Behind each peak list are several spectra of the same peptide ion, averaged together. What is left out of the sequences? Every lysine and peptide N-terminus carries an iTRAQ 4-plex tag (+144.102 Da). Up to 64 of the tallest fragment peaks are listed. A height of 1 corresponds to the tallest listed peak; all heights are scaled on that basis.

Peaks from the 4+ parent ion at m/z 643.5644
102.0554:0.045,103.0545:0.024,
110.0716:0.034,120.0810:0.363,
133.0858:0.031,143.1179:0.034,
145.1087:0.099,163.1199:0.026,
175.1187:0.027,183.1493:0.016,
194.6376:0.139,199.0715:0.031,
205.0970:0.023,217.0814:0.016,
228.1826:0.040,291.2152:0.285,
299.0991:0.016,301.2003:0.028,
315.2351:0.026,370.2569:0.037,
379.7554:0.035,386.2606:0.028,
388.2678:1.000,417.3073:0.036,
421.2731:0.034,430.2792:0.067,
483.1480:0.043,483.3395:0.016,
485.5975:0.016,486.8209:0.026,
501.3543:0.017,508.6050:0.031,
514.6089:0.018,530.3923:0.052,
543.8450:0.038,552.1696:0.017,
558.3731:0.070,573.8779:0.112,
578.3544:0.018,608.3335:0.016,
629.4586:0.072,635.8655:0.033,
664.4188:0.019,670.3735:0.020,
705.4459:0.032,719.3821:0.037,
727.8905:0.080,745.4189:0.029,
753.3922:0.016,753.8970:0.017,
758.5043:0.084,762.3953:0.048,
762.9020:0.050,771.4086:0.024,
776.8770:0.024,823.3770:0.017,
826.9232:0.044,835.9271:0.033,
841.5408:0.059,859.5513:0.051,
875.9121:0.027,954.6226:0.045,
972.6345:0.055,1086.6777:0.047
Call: KIVETINS[Phospho]DS[Phospho]DSEFGIPK [fair, 80%] or KIVETINS[Phospho]DSDS[Phospho]EFGIPK [speculative, 15%]
These differ only in where the modification sits.
Organism: Mus musculus
Peak labels for the leading candidate: 102.0554 = Imm-E, 120.0810 = Imm-F, 145.1087 = tag ion, 194.6376 = y2^2, 199.0715 = internal-SE-18, 205.0970 = internal-FG, 217.0814 = internal-SE, 291.2152 = y1, 315.2351 = b3^2, 370.2569 = y2-18, 379.7554 = b4^2, 388.2678 = y2, 417.3073 = b1, 421.2731 = b5-18^2, 430.2792 = b5^2, 483.3395 = y3-18, 486.8209 = b6^2, 501.3543 = y3, 530.3923 = b2, 543.8450 = b7^2, 558.3731 = y4, 578.3544 = b8-98^2, 629.4586 = b3, 635.8655 = b9-98^2, 705.4459 = y5, 758.5043 = b4, 776.8770 = b11-98^2, 841.5408 = b5-18, 859.5513 = b5, 954.6226 = b6-18, 972.6345 = b6, 1086.6777 = b7

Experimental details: The biological material was derived from Mus musculus. Frag. method: HCD.